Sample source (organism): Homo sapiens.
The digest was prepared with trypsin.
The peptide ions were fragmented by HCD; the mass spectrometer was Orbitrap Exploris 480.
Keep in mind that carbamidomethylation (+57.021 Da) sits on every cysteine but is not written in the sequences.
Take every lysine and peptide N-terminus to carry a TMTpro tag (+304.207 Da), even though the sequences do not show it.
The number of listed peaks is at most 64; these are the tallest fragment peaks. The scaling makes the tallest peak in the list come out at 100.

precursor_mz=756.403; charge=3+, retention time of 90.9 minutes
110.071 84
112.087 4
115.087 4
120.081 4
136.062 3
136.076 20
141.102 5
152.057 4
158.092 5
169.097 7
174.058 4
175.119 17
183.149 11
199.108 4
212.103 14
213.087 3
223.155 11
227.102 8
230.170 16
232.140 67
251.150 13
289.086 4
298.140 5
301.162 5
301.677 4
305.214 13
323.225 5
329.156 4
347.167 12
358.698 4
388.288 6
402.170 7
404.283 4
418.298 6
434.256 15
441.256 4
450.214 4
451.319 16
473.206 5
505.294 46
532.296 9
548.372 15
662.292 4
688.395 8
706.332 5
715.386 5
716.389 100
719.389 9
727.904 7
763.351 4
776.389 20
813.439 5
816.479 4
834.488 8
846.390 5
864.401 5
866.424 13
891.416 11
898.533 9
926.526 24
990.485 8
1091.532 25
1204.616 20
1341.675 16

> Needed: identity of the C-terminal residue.
R (arginine).

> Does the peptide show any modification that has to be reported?
Yes - deamidation on N16.

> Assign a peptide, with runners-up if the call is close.
EAPNPIHLTVDTSLQN(+0.98)GR [99%]

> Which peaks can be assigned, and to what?
- 110.071: immonium H
- 112.087: immonium R-NH3
- 141.102: int AP-CO
- 158.092: y1-NH3
- 169.097: int AP
- 175.119: y1
- 212.103: int PN
- 223.155: int IH-CO
- 232.140: y2
- 251.150: int IH
- 305.214: tag ion
- 329.156: y3-H2O
- 347.167: y3
- 434.256: b1
- 505.294: b2
- 532.296: b7++
- 688.395: a4
- 716.389: b4
- 776.389: y7
- 813.439: b5
- 891.416: y8
- 898.533: a6
- 926.526: b6
- 990.485: y9
- 1091.532: y10
- 1204.616: y11
- 1341.675: y12

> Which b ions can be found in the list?
b1, b2, b4, b5, b6 and b7.

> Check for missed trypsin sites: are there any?
None were missed.

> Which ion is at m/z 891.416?
The ion y8 gives the peak at m/z 891.416; it corresponds to the last 8 residues (DTSLQNGR), charge 1+.